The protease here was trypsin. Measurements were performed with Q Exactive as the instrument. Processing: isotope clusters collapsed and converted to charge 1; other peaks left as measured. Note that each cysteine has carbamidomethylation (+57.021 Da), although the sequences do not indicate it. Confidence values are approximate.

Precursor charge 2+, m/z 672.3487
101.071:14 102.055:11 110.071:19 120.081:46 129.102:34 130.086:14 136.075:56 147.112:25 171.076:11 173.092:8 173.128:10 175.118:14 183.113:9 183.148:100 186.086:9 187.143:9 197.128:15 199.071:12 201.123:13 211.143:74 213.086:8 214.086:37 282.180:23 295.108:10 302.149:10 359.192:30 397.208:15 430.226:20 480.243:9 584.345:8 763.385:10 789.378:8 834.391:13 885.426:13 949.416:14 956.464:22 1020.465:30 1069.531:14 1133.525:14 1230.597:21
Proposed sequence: LPLADGSLM[+15.9949]APDK
Posterior probability: 99%
Calculated monoisotopic mass: 1342.6803 Da
Precursor mass error: +1.9 ppm
Explained intensity: 60%
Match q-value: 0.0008
Neutral mass: 1342.683 Da
Residues whose order the peaks leave open: G6-M9, P11-D12
Fragment ions:
| m/z | ion |
|---|---|
| 183.148 | a2 |
| 211.143 | b2 |
| 129.102 | y1-H2O |
| 359.192 | y3 |
| 1020.465 | y10 |
| 147.112 | y1 |
| 282.180 | internal PLA |
| 956.464 | y10-CH4SO |
| 1230.597 | y12 |
| 430.226 | y4 |
| 397.208 | internal PLAD |
| 949.416 | y9 |
| 1133.525 | y11 |
| 130.086 | y1-NH3 |
| 885.426 | y9-CH4SO |
| 834.391 | y8 |
| 201.123 | internal SL |
| 173.128 | internal SL-CO |
| 183.113 | internal SL-H2O |
| 213.086 | internal PD |